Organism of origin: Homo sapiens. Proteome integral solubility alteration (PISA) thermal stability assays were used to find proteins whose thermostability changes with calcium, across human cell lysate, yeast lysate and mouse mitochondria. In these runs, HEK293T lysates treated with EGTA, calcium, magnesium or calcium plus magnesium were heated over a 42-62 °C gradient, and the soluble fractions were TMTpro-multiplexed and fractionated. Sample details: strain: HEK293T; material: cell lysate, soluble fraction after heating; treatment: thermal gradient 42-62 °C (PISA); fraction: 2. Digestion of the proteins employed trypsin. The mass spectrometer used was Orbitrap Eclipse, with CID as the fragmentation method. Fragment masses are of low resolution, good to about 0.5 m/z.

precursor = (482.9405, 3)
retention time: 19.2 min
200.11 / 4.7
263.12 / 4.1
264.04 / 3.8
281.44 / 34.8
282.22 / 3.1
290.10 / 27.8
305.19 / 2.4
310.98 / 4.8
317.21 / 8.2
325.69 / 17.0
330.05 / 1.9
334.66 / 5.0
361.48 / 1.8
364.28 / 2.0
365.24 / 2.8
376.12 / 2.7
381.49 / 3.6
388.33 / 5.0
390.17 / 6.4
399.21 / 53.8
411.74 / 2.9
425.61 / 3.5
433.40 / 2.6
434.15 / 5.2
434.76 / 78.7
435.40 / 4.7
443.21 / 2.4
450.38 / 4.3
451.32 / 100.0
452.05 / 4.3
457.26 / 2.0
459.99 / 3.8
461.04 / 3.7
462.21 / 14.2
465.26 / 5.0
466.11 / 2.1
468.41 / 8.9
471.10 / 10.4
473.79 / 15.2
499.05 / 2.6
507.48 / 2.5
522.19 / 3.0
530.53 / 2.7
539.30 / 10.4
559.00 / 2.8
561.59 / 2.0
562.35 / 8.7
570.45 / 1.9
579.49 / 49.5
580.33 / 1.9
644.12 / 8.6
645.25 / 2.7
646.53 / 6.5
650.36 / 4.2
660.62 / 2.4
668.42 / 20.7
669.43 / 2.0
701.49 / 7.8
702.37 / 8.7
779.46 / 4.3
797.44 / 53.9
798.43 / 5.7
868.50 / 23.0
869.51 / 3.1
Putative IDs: {"[TMTpro]-AYEEAQK[TMTpro]": "99%"}
Modified residues: a TMTpro tag on the N-terminus and a TMTpro tag on K7; Theoretical neutral mass: 1445.8011 Da; Mass error: -1.0 ppm; Bond coverage: 5 of 6; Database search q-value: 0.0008; From protein: Pre-mRNA-splicing factor ATP-dependent RNA helicase DHX16 (DHX16, O60231); Taxon: Homo sapiens; Precursor neutral mass: 1445.800 Da; Order not shown by the fragments: A1-Y2
Fragment ions:
200.11 / 4.7 "?"
263.12 / 4.1 "?"
264.04 / 3.8 "?"
281.44 / 34.8 "?"
282.22 / 3.1 "?"
290.10 / 27.8 "?"
305.19 / 2.4 "?"
310.98 / 4.8 "?"
317.21 / 8.2 "?"
325.69 / 17.0 "y3++ or b3-H2O++"
330.05 / 1.9 "?"
334.66 / 5.0 "?"
361.48 / 1.8 "?"
364.28 / 2.0 "?"
365.24 / 2.8 "?"
376.12 / 2.7 "?"
381.49 / 3.6 "?"
388.33 / 5.0 "?"
390.17 / 6.4 "?"
399.21 / 53.8 "b4++"
411.74 / 2.9 "?"
425.61 / 3.5 "?"
433.40 / 2.6 "y1-H2O+"
434.15 / 5.2 "?"
434.76 / 78.7 "b5++"
435.40 / 4.7 "?"
443.21 / 2.4 "?"
450.38 / 4.3 "?"
451.32 / 100.0 "y1+"
452.05 / 4.3 "?"
457.26 / 2.0 "?"
459.99 / 3.8 "?"
461.04 / 3.7 "?"
462.21 / 14.2 "?"
465.26 / 5.0 "?"
466.11 / 2.1 "?"
468.41 / 8.9 "?"
471.10 / 10.4 "?"
473.79 / 15.2 "?"
499.05 / 2.6 "?"
507.48 / 2.5 "?"
522.19 / 3.0 "?"
530.53 / 2.7 "?"
539.30 / 10.4 "b2+"
559.00 / 2.8 "?"
561.59 / 2.0 "?"
562.35 / 8.7 "y2-NH3+"
570.45 / 1.9 "?"
579.49 / 49.5 "y2+"
580.33 / 1.9 "y2+ isotope"
644.12 / 8.6 "?"
645.25 / 2.7 "?"
646.53 / 6.5 "?"
650.36 / 4.2 "?"
660.62 / 2.4 "?"
668.42 / 20.7 "b3+"
669.43 / 2.0 "b3+ isotope"
701.49 / 7.8 "?"
702.37 / 8.7 "?"
779.46 / 4.3 "?"
797.44 / 53.9 "b4+"
798.43 / 5.7 "b4+ isotope"
868.50 / 23.0 "b5+"
869.51 / 3.1 "b5+ isotope"